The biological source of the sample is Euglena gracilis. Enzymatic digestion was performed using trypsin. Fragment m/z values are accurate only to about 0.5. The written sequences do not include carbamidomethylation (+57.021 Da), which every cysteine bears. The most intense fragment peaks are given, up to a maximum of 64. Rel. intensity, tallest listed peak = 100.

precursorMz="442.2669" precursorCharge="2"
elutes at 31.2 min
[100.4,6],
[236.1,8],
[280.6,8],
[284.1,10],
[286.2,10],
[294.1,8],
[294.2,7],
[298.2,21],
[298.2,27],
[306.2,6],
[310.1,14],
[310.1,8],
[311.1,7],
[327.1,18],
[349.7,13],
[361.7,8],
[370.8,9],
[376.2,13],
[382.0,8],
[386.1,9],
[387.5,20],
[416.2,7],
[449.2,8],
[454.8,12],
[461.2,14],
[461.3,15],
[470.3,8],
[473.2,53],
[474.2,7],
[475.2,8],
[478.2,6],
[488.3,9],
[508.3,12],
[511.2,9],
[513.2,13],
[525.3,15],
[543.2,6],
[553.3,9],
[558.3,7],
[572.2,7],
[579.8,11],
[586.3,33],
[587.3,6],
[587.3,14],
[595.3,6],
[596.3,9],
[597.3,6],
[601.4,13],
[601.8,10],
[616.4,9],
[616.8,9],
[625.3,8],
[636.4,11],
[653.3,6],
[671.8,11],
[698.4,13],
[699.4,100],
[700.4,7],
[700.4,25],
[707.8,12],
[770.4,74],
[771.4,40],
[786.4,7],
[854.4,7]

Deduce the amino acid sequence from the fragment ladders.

Precursor: m/z 442.2669; charge: 2+; neutral mass: 882.519 Da.

y series, read from the C-terminus, starting from water plus a proton (19.018):
y2 310.1: +291.1 = a mass that would fit C(+57.02) + M, or K/Q + Y
y3 473.2: +163.1 = Y
y4 586.3: +113.1 = L/I
y5 699.4: +113.1 = L/I
y6 770.4: +71.0 = A
From the final y ion to the full peptide (MH+): 113.1 = L/I

What the steps support is LALLY{291.1}; they leave the rest open. L = Leu or Ile.

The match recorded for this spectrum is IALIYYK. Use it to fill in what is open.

291.1: YK, 291.158 by calculation
The whole peptide comes to 882.521 Da, against 882.519 measured.

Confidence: strong, 90%
Assignments: 298.2 = b3 | 310.1 = y2 | 473.2 = y3 | 474.2 = y3 M+1 | 586.3 = y4 | 587.3 = y4 M+1 | 699.4 = y5 | 700.4 = y5 M+1 | 770.4 = y6 | 771.4 = y6 M+1